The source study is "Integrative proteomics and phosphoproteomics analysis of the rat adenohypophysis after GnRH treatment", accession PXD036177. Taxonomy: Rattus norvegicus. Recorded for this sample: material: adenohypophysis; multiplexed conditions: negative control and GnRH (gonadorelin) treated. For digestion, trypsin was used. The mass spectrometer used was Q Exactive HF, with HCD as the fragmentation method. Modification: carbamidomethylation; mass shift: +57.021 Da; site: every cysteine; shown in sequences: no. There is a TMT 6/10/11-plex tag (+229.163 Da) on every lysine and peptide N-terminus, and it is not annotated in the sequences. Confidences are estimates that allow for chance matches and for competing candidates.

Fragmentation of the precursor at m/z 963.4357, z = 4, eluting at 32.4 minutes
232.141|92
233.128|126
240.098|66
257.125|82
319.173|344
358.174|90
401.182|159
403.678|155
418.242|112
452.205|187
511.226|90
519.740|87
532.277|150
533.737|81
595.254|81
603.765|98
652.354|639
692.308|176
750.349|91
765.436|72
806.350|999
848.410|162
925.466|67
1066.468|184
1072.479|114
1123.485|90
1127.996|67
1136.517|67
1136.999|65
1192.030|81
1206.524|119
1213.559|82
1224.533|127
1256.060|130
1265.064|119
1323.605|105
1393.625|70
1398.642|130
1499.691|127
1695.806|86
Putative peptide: ACACNPYGTVQQQSSCNPVTGQCQCLPHVSGR (almost certain, 99%)
Molecular formula: C152[13C]4H249N50[15N]O53S5 | Theoretical neutral mass: 3849.7065 Da | Precursor mass error: +1.9 ppm | Bonds covered: 19 of 31 | Measured neutral mass: 3849.714 Da
Identified fragments: y2 232.14, int. QQ 257.13, y3 319.17, y4 418.24, b3 532.28, y6 652.35, b4 692.31, y13^2+ 750.35, y7 765.44, b5 806.35, y15^2+ 848.41, y8 925.47, b7 1066.47, y19^2+ 1072.48, b8 1123.49, y20-NH3^2+ 1128.00, y20^2+ 1136.52, y21-NH3^2+ 1192.03, b9-H2O 1206.52, y10 1213.56, b9 1224.53, y22-NH3^2+ 1256.06, b10 1323.61, y12 1398.64, y13 1499.69, y15 1695.81